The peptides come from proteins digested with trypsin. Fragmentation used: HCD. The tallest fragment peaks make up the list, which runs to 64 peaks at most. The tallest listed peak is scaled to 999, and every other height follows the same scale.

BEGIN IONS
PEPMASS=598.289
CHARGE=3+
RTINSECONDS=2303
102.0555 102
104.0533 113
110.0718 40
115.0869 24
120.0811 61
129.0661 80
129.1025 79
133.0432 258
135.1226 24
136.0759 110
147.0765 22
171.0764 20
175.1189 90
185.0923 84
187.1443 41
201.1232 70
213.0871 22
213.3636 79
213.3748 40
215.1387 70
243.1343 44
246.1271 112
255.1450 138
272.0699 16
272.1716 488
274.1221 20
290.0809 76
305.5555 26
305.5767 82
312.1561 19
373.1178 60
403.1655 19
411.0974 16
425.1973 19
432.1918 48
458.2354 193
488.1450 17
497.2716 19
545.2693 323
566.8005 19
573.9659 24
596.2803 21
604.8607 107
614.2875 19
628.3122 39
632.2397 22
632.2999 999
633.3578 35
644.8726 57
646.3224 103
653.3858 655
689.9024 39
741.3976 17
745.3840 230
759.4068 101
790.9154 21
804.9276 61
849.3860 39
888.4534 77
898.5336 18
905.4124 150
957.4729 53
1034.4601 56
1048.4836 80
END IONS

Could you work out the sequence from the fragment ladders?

The precursor m/z of 598.289 at charge 3+ translates to a neutral mass of 1791.845 Da.

y ions read from the C-terminal end; the starting point is water plus a proton (19.018):
y1 175.1189: +156.1011 = R
y2 272.1716: +97.0527 = P
y(n) 458.2354: +186.0638 = a gap that fits W, or A + D, or E + G (order open)
y(n) 632.2999: +174.0645 = a mass that would fit S + S
y(n) 745.3840: +113.0841 = L/I
y(n) 905.4124: +160.0284 = C(+57.02)
y(n) 1034.4601: +129.0477 = E
From: last y ion; to: whole peptide (MH+); difference: 758.39 = a gap, not read here

The b-ion series, read from the N-terminus, with a start of 1.007 (one proton):
b(n) 432.1918: +431.1845 = a gap, not read here
b(n) 545.2693: +113.0775 = L/I
b(n) 646.3224: +101.0531 = T
b(n) 759.4068: +113.0844 = L/I
b(n) 888.4534: +129.0466 = E
b(n) 1048.4836: +160.0302 = C(+57.02)

Partial sequence: [431.1845]LTLEC(cam)L[174.0645][186.0638]PR. I and L are not distinguished.

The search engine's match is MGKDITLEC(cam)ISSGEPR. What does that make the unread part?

431.1845 = MGKD (calculated 431.184)
174.0645 = SS (calculated 174.064)
186.0638 = GE (calculated 186.064)
Peptide mass: 1791.850 Da (calculated).

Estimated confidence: almost certain
Peak assignments: {"175.12": "y_1 +R", "272.17": "y_2 +P", "458.24": "y_4 +GE", "632.30": "y_6 +SS", "745.38": "y_7 +I", "905.41": "y_8 +C(cam)", "1034.46": "y_9 +E", "432.19": "b_4", "545.27": "b_5 +I", "646.32": "b_6 +T", "759.41": "b_7 +L", "888.45": "b_8 +E", "1048.48": "b_9 +C(cam)", "255.15": "y_2-17", "614.29": "y_6-18", "628.31": "b_6-18", "741.40": "b_7-18", "187.14": "internal IT-28", "201.12": "internal IS", "215.14": "internal IT", "243.13": "internal LE", "246.13": "internal C(cam)I-28", "272.07": "internal EC(cam)-18", "274.12": "internal C(cam)I", "290.08": "internal EC(cam)", "403.17": "internal LEC(cam)", "102.06": "imm(E)", "104.05": "imm(M)", "133.04": "imm(C(cam))"}